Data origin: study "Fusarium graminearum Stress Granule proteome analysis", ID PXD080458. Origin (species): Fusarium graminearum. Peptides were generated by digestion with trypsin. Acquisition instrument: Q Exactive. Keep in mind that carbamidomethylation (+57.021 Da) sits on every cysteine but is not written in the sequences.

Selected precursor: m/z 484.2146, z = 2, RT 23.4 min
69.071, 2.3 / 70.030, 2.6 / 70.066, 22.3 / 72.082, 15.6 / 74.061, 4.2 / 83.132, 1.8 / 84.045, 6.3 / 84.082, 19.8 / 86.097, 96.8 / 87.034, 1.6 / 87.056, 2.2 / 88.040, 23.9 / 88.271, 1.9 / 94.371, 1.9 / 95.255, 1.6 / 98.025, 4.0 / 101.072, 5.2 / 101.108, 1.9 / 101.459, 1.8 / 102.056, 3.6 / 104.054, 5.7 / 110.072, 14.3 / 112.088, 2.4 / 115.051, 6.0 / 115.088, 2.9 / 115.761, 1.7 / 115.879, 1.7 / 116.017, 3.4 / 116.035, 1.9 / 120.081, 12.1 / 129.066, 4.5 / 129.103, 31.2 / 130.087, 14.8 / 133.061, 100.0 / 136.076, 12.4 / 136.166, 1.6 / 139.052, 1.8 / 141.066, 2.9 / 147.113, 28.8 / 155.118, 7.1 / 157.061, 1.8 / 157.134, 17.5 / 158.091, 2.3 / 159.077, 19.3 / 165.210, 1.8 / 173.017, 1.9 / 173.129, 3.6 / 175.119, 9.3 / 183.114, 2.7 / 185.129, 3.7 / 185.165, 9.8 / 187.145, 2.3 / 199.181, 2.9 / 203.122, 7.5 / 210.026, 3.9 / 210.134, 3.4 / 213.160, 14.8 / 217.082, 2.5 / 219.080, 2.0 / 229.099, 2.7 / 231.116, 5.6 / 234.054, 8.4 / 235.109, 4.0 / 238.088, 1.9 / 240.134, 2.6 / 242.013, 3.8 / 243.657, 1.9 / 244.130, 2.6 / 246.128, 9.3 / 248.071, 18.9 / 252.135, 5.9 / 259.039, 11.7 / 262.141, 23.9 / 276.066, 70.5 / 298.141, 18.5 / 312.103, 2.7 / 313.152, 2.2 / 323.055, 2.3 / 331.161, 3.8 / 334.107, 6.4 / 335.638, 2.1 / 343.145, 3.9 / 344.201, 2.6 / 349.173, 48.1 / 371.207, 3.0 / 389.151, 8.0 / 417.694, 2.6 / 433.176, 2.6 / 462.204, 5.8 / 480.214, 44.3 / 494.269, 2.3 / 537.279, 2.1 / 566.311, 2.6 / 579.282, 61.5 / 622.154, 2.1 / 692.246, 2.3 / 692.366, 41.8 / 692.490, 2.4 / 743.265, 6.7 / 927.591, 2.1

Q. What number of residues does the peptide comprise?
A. The peptide is 8 residues long.

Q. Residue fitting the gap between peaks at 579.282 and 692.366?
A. Spacing 113.084 -> leucine or isoleucine (L/I), residue mass 113.084.

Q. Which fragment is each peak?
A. y1 +K (147.113) | y2 +D (262.141) | y3 +S (349.173) | y4 +M (480.214) | y5 +V (579.282) | y6 +I (692.366) | b2 +DC (276.066) | b3 +I (389.151) | y1-18 (129.103) | y1-17 (130.087) | y2-18 (244.130) | y3-18 (331.161) | y4-18 (462.204) | y7-18(2+) (417.694) | a1 (88.040) | a2 (248.071) | int. IV-28 (185.165) | int. VM-28 (203.122) | int. IV (213.160) | int. MS (219.080) | int. VM (231.116) | int. MSD (334.107) | int. IVM (344.201) | int. VMSD (433.176) | imm V (72.082) | imm K-17 (84.082) | imm L/I (86.097) | imm K (101.108) | imm M (104.054)

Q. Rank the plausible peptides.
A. DCIVMSDK (99%)